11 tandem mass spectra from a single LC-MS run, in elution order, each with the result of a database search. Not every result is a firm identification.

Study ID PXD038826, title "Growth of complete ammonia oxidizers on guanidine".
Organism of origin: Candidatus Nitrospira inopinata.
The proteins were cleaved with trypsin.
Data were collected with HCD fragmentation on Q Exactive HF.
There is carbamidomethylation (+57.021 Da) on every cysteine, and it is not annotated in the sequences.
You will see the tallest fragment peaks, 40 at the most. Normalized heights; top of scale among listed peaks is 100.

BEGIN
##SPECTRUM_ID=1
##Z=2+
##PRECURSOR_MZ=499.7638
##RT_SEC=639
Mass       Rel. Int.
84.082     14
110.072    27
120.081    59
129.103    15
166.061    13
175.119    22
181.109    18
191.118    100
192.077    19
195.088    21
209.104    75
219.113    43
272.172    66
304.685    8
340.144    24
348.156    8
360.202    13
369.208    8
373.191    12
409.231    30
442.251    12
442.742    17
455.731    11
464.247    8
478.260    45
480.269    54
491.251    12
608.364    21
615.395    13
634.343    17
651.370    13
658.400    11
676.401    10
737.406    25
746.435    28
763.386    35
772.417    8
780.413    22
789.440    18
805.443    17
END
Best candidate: AFEK[Carbamyl]AHPR, fairly high; or [Carbamyl]-AFEKAHPR, very low
Identified fragments for the leading candidate: 191.118 [a2] | 209.104 [internal AH] | 272.172 [y2] | 120.081 [imm(F)] | 480.269 [y4] | 219.113 [b2] | 763.386 [y6-NH3] | 409.231 [y3] | 110.072 [imm(H)] | 780.413 [y6] | 175.119 [y1] | 181.109 [internal AH-CO] | 634.343 [y5-NH3] | 651.370 [y5] | 491.251 [p-NH3++] | 455.731 [y7-NH3++] | 464.247 [y7++] | 348.156 [b3]

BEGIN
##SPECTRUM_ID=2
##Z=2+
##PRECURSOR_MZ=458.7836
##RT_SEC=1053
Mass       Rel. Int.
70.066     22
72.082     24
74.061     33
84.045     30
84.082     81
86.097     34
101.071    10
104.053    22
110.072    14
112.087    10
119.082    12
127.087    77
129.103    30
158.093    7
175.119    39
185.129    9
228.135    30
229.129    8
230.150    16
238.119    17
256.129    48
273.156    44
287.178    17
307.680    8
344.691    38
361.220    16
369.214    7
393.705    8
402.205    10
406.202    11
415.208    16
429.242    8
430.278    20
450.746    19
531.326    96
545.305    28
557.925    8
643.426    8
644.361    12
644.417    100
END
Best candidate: TK[Carbamyl]IAVVSR, medium; or [Carbamyl]-TKIAVVSR, very low
Identified fragments for the leading candidate: 531.326 [y5] | 256.129 [b2-NH3] | 273.156 [b2] | 175.119 [y1] | 86.097 [imm(L/I)] | 74.061 [a1] | 72.082 [imm(V)] | 361.220 [y3] | 112.087 [imm(R-NH3)] | 185.129 [internal IA] | 158.093 [y1-NH3] | 369.214 [b3-NH3]

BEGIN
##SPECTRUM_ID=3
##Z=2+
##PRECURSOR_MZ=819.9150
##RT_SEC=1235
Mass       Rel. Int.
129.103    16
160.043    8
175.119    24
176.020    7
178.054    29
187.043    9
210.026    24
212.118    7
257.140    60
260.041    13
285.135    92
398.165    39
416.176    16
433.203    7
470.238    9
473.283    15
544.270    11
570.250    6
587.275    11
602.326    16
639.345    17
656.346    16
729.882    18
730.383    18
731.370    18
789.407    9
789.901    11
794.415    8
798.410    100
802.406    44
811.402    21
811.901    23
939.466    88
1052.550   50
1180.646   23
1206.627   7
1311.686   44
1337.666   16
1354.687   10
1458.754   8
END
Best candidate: no confident match

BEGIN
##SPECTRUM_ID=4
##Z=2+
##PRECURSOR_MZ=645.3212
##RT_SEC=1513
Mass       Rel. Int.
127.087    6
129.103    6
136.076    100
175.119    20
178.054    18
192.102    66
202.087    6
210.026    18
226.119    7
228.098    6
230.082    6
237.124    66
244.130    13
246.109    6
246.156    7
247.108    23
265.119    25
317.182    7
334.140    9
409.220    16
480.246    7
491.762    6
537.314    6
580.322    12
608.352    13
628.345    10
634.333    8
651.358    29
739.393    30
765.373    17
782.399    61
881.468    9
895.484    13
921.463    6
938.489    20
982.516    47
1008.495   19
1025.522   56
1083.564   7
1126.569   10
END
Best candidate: YTSGVMAK[Carbamyl]YAR, fairly high
Identified fragments: 136.076 [imm(Y)] | 237.124 [a2] | 782.399 [y6] | 1025.522 [y9] | 651.358 [y5] | 265.119 [b2] | 247.108 [b2-H2O] | 175.119 [y1] | 938.489 [y8] | 1008.495 [y9-NH3] | 765.373 [y6-NH3] | 409.220 [y3] | 244.130 [internal SGV] | 580.322 [y4] | 1126.569 [y10] | 881.468 [y7] | 334.140 [b3-H2O] | 634.333 [y5-NH3] | 246.156 [y2] | 226.119 [internal SGV-H2O] | 228.098 [internal TSG-H2O] | 921.463 [y8-NH3] | 246.109 [internal TSG]

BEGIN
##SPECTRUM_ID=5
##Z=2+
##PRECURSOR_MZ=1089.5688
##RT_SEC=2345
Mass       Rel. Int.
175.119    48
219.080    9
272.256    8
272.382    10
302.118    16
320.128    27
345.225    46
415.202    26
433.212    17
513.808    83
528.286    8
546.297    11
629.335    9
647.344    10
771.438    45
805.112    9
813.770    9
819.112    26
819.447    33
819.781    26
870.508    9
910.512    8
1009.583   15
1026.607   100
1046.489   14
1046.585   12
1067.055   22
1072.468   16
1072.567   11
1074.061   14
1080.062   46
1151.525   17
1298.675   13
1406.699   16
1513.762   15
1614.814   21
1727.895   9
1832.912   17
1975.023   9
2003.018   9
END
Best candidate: SMTLLTSQSSDVRPLSEGIR at M+1, fairly high
Identified fragments: 1026.607 [y9] | 175.119 [y1] | 345.225 [y3] | 1080.062 [p-H2O++] | 771.438 [y7] | 320.128 [b3] | 415.202 [b4-H2O] | 1614.814 [y15-NH3] | 1832.912 [b17] | 433.212 [b4] | 1151.525 [b11] | 302.118 [b3-H2O] | 1406.699 [b13] | 1513.762 [y14-NH3] | 1009.583 [y9-NH3] | 1298.675 [y12-NH3] | 546.297 [b5] | 647.344 [b6] | 2003.018 [b19] | 1975.023 [a19] | 629.335 [b6-H2O] | 1727.895 [y16-NH3] | 219.080 [b2] | 910.512 [y8-NH3] | 528.286 [b5-H2O]

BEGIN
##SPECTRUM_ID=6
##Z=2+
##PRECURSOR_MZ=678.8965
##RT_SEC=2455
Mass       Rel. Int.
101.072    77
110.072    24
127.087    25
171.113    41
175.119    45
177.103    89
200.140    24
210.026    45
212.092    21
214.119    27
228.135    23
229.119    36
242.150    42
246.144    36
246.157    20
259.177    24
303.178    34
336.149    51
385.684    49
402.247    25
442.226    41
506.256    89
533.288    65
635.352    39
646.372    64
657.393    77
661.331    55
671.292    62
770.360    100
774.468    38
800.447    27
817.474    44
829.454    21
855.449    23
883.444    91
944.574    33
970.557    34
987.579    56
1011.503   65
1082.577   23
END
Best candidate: LGAQGIK[Carbamyl]IMVAGR, fairly high
Identified fragments: 101.072 [imm(Q)] | 533.288 [y5] | 646.372 [y6] | 987.579 [y9] | 175.119 [y1] | 817.474 [y7] | 242.150 [b3] | 171.113 [b2] | 303.178 [y3] | 970.557 [y9-NH3] | 800.447 [y7-NH3] | 402.247 [y4] | 228.135 [internal VAG]

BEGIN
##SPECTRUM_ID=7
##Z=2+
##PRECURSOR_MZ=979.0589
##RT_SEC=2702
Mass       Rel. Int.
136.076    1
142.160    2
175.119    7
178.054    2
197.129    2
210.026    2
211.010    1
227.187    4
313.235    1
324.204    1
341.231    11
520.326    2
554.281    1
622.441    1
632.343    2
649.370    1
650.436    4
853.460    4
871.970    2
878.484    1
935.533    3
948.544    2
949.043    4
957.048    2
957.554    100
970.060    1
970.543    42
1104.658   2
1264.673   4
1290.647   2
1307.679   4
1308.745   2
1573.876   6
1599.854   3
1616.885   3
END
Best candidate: ALRPVIPGK[Carbamyl]EGFPYTLR, low
Identified fragments: 970.543 [p-NH3++] | 341.231 [b3] | 175.119 [y1] | 853.460 [y7] | 650.436 [b6] | 1307.679 [y11] | 1616.885 [y14] | 1599.854 [y14-NH3] | 1290.647 [y11-NH3] | 1308.745 [b12] | 632.343 [y5-NH3] | 520.326 [b5-NH3] | 1104.658 [b10] | 197.129 [internal PV] | 649.370 [y5] | 313.235 [a3] | 622.441 [a6] | 324.204 [b3-NH3] | 970.060 [p-H2O++] | 136.076 [imm(Y)] | 878.484 [y15-NH3++]

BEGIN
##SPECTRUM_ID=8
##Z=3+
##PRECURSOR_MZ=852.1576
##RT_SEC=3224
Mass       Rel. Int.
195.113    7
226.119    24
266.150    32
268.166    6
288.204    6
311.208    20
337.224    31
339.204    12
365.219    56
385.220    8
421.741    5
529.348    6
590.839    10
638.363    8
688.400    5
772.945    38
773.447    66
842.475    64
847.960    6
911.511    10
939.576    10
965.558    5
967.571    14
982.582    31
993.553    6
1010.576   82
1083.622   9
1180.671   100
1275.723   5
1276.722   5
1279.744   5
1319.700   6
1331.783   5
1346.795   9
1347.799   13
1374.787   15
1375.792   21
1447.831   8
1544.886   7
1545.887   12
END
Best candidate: GK[Carbamyl]GLRDQLVPPAVPAGLPSELLQR, very low; or [Carbamyl]-GKGLRDQLVPPAVPAGLPSELLQR, very low
Identified fragments for the leading candidate: 1180.671 [y11] | 1010.576 [b9] | 773.447 [y15++ isotope] | 842.475 [y7] | 365.219 [internal VPPA] | 772.945 [y15++] | 266.150 [internal PPA] | 982.582 [a9] | 226.119 [internal PAG] | 1375.792 [b13 isotope] | 1374.787 [b13] | 1347.799 [a13 isotope] | 339.204 [internal AVPA] | 1545.887 [y15 isotope] | 590.839 [y11++] | 911.511 [b8] | 1346.795 [a13] | 1083.622 [y10] | 385.220 [internal LRD] | 638.363 [b12++] | 1447.831 [y14] | 1544.886 [y15] | 195.113 [internal PP] | 993.553 [b9-NH3] | 529.348 [y4] | 268.166 [internal PAV] | 421.741 [y7++] | 1276.722 [b12 isotope] | 1275.723 [b12] | 1279.744 [y12]

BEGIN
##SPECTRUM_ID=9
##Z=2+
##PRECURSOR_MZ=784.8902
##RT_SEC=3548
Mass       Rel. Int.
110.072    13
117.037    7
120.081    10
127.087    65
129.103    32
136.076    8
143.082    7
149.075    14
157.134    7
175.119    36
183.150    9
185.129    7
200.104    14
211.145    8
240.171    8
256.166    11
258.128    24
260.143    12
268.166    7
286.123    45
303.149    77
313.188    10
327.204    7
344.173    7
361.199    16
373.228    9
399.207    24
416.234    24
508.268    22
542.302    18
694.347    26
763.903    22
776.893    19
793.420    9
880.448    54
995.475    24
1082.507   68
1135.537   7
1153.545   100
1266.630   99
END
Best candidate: MK[Carbamyl]LASDSVWFWR, medium; or [Carbamyl]-MKLASDSVWFWR, very low
Identified fragments for the leading candidate: 1153.545 [y9] | 1266.630 [y10] | 303.149 [b2] | 1082.507 [y8] | 880.448 [y6] | 286.123 [b2-NH3] | 175.119 [y1] | 694.347 [y4] | 399.207 [b3-NH3] | 416.234 [b3] | 995.475 [y7] | 508.268 [y3] | 361.199 [y2] | 120.081 [imm(F)] | 793.420 [y5] | 185.129 [internal LA] | 344.173 [y2-NH3] | 157.134 [internal LA-CO] | 1135.537 [y9-H2O]

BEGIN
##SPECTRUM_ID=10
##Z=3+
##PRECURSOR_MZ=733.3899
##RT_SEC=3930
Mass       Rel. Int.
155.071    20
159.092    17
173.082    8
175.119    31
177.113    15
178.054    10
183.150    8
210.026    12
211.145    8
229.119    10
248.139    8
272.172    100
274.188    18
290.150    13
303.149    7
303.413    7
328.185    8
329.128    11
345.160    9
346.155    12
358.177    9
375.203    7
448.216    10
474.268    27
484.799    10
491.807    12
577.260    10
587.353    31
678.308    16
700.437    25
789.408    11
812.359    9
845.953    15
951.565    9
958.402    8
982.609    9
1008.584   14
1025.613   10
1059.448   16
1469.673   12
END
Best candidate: QFVEYYLTEGPK[Carbamyl]LIAEVR, low
Identified fragments: 175.119 [y1] | 587.353 [y5] | 474.268 [y4] | 700.437 [y6] | 274.188 [y2] | 1008.584 [y9-NH3] | 1025.613 [y9] | 484.799 [y8++] | 812.359 [b6-H2O] | 951.565 [y8-NH3] | 358.177 [b3-NH3] | 248.139 [a2] | 375.203 [b3]

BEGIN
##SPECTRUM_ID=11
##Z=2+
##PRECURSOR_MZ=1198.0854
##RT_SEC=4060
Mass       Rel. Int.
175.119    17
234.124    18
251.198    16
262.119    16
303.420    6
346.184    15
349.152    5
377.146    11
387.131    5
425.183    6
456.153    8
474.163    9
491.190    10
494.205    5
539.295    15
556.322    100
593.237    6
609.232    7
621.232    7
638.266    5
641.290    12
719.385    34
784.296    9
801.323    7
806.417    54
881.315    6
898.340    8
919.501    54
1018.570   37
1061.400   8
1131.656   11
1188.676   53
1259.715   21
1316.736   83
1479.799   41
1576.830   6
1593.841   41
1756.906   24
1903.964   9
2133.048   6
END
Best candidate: NFGGDFYNYGAGLVLSYPLGNR at M+1, high
Identified fragments: 556.322 [y5] | 1316.736 [y13] | 919.501 [y8] | 806.417 [y7] | 1188.676 [y11] | 1593.841 [y15] | 1479.799 [y14] | 1018.570 [y9] | 719.385 [y6] | 1756.906 [y16] | 1259.715 [y12] | 234.124 [a2] | 175.119 [y1] | 262.119 [b2] | 539.295 [y5-NH3] | 346.184 [y3] | 1131.656 [y10] | 377.146 [internal FGGD] | 491.190 [b5] | 784.296 [b7-NH3] | 1903.964 [y17] | 474.163 [b5-NH3] | 898.340 [b8-NH3] | 1061.400 [b9-NH3] | 621.232 [b6-NH3] | 801.323 [b7] | 2133.048 [y20] | 425.183 [internal FYN] | 349.152 [internal YGAG]